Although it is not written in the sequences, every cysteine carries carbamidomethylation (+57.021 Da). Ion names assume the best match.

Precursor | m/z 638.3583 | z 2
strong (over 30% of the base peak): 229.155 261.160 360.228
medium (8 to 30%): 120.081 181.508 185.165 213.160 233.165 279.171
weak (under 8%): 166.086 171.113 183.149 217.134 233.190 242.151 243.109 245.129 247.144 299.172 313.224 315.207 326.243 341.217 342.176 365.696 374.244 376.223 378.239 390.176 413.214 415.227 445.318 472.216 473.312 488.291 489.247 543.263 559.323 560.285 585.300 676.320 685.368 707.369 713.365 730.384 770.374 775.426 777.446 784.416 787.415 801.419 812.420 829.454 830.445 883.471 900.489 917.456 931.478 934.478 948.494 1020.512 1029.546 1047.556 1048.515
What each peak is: 120.08: imm F, 171.11: b2, 229.16: y2, 242.15: b3, 299.17: int. QVA, 313.22: a4, 341.22: b4, 342.18: int. NQV, 376.22: y3, 390.18: int. FNQ, 413.21: int. NQVA, 488.29: b5, 489.25: int. VFNQ, 585.30: b6-NH3, 713.37: b7-NH3, 730.38: b7, 812.42: b8-NH3, 829.45: b8, 883.47: b9-NH3, 900.49: b9, 1029.55: b10-H2O, 1047.56: b10
First choice: LGAVFNQVAFPL
Match probability: 99%
Alternative assignments: n/a
Modified residues: none
Formula: C62H94N14O15
Error: -0.2 ppm
Explained intensity: 37%
Backbone bonds with an ion: 8 of 11
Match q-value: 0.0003
Taxon: Homo sapiens
Neutral mass: 1274.702 Da
Specificity: one end was not made by the enzyme

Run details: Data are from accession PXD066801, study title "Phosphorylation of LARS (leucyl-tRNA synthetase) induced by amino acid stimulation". The analysed material came from Homo sapiens. Digestion was done with trypsin. The measurements were made on Orbitrap Eclipse.